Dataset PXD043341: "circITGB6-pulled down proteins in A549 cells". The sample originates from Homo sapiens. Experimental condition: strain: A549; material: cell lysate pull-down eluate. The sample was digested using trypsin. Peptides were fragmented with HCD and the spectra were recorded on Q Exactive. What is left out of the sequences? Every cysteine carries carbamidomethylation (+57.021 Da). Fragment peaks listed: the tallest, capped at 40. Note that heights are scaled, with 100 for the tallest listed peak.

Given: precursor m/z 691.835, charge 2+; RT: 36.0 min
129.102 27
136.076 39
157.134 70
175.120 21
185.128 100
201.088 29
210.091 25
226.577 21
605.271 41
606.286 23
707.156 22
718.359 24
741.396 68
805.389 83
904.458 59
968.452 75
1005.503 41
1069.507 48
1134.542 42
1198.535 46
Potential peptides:
1. IAETYSIEM[Oxidation]GPR [near certain, 99%]
Modifications: oxidation on M9 | Theoretical neutral mass: 1381.6548 Da | From protein: Sorting nexin-33 (SNX33, Q8WV41)
Peak identities:
129.102 27 unknown
136.076 39 imm(Y)
157.134 70 a2
175.120 21 y1
185.128 100 b2
201.088 29 int AE
210.091 25 unknown
226.577 21 unknown
605.271 41 y5
606.286 23 unknown
707.156 22 unknown
718.359 24 y6
741.396 68 unknown
805.389 83 y7
904.458 59 y8-CH4SO
968.452 75 y8
1005.503 41 y9-CH4SO
1069.507 48 y9
1134.542 42 y10-CH4SO
1198.535 46 y10